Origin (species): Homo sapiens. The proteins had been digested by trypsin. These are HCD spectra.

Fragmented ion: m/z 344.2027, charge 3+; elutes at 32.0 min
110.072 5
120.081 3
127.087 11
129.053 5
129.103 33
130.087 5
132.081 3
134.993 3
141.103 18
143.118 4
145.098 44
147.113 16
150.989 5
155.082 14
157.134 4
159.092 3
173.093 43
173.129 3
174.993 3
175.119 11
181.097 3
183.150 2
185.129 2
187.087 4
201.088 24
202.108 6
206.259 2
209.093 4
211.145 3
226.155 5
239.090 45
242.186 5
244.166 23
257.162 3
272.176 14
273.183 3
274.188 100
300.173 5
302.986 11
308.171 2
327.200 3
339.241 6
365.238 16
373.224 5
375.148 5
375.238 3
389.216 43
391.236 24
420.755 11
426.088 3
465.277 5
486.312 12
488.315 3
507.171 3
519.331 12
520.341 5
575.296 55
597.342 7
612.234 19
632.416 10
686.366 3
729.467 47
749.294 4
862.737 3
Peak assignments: 147.11 (y1 +K); 244.17 (y2 +P); 391.24 (y3 +F); 519.33 (y4 +K); 632.42 (y5 +L); 729.47 (y6 +P); 365.24 (y6^2+); 465.28 (y8^2+ +AE); 173.09 (b2 +TA); 129.10 (y1-H2O); 130.09 (y1-NH3); 226.16 (y2-H2O); 373.22 (y3-H2O); 420.76 (y7-H2O^2+); 155.08 (b2-H2O); 145.10 (a2); 339.24 (internal PLK); 486.31 (internal PLKF); 120.08 (Imm-F)
ID: TAEPLKFPK
Confidence: 99%
Also possible: nothing close
Modifications: none
Formula: C49H79N11O13
Bond coverage: 8 of 8
Protein: Polycomb protein SCMH1 (SCMH1, Q96GD3)
Taxon: Homo sapiens
Measured neutral mass: 1029.586 Da